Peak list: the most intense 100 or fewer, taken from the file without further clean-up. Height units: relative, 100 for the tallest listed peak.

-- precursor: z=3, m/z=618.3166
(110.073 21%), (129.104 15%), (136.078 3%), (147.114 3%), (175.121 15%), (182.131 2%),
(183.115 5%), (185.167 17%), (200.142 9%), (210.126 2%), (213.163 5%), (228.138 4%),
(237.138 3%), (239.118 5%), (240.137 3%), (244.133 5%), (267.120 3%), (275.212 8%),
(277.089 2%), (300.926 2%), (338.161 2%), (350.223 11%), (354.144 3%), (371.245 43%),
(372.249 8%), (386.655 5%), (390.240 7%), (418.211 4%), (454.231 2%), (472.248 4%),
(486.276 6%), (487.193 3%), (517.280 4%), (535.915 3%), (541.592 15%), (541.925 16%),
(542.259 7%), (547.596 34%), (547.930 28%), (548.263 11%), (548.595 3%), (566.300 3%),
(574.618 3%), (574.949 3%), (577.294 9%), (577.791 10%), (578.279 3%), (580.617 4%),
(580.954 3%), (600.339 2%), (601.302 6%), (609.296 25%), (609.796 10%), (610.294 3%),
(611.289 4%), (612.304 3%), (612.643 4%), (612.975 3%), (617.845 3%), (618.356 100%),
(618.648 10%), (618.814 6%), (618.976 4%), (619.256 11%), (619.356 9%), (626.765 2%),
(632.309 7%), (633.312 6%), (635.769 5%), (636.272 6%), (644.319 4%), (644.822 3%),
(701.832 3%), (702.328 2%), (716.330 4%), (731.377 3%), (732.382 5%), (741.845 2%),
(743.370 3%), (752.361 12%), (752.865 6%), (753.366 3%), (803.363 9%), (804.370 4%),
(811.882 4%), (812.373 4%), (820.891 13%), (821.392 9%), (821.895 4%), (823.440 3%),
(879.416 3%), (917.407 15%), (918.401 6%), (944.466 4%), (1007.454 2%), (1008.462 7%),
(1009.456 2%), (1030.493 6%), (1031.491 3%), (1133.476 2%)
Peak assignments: y1 +R = 175.121, y3 +PV = 371.245, y4 +D = 486.276, y5 +D = 601.302, y6 +D = 716.330, y7 +S = 803.363, y8 +N = 917.407, y9 +I = 1030.493, y11++ +EK = 644.319, y12++ +D = 701.832, y13++ +T = 752.361, y14++ +H = 820.891, y14+++ = 547.596, y15+++ +V = 580.617, b2 +IV = 213.163, b3 +H = 350.223, b5 +TD = 566.300, b7 +EK = 823.440, b13++ = 741.845, y14-H2O++ = 811.882, y14-NH3++ = 812.373, b9-NH3++ = 517.280, a2 = 185.167, parent-H2O+++ = 612.304, parent-NH3+++ = 612.643, VH internal = 237.138, HT internal = 239.118, HTD internal = 354.144, H immonium = 110.073, y3 isotope = 372.249, y14+++ isotope = 547.930, y14+++ 2nd isotope = 548.263, y14+++ 3rd isotope = 548.595, y15+++ isotope = 580.954, parent-NH3+++ isotope = 612.975, y11++ isotope = 644.822, y12++ isotope = 702.328, y13++ isotope = 752.865, y13++ 2nd isotope = 753.366, y7 isotope = 804.370, y14++ isotope = 821.392, y14++ 2nd isotope = 821.895, y9 isotope = 1031.491
Sequences that fit:
1. IVHTDEKINSDDDPVR [near certain, 99%]
Mods: none; Elemental formula: C77H125N23O30; Calculated mass: 1851.8963 Da; Protein: Phosphate acyltransferase (plsX, A0AAW9K0L1); Precursor neutral mass: 1851.928 Da
Further peaks fit a co-eluting peptide: QVEM[+15.9949]VDVNER, charge 2, m/z 617.80; its peaks: b2 = 228.138, y3 = 418.211, y5 = 632.309, y6 = 731.377, y8 = 1007.454

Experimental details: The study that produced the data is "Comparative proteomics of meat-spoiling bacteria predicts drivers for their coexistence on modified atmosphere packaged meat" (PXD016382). Recorded for this sample: material: bacterial cells; medium: meat simulation medium; time: exponential growth phase. Protease: trypsin. The instrument was Q Exactive HF-X, and the fragmentation method was HCD.